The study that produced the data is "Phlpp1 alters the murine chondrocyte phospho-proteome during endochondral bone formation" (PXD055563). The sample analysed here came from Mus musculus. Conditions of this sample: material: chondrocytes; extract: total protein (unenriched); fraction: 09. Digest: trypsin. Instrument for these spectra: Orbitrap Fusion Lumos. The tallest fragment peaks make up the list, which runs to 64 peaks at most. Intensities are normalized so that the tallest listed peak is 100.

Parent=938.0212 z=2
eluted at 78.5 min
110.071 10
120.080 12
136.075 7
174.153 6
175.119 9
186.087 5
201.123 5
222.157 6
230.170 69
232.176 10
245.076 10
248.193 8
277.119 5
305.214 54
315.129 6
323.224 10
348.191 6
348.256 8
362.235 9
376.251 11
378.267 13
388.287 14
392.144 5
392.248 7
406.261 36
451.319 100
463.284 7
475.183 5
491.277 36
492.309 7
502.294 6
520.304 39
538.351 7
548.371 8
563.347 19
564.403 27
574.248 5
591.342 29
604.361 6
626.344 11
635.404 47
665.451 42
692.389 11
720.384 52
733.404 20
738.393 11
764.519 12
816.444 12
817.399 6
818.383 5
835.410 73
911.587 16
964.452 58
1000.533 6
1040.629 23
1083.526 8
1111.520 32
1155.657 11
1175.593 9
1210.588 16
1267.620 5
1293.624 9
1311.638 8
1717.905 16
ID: [+304.2071]-TNAEN[+0.9840]EFVTIK[+304.2071] (0.99)
Modified residues: a TMTpro tag on the N-terminus, deamidation on N5 and a TMTpro tag on K11; Theoretical neutral mass: 1874.0282 Da; Precursor mass error: -0.2 ppm; Matched intensity: 66%; Neutral mass: 1874.028 Da; Order taken from the database: none
What each peak is:
ion	m/z
y1+	451.319
b5+	835.410
b6+	964.452
tag ion	305.214
b4+	720.384
y3+	665.451
b2+	520.304
b1+	406.261
b7+	1111.520
b3+	591.342
y2+	564.403
y6+	1040.629
a3+	563.347
y5+	911.587
b8+	1210.588
a1+	378.267
F immonium	120.080
y4+	764.519
y7+	1155.657
a4+	692.389
internal-EN[+0.9840]	245.076
b9-H2O+	1293.624
b9+	1311.638
a7+	1083.526
a2+	492.309
internal-FVT	348.191
b5-H2O+	817.399
b2-H2O+	502.294
internal-NAE	315.129
b5-NH3+	818.383
internal-N[+0.9840]EF	392.144
internal-NA	186.087
internal-VT	201.123
internal-EF	277.119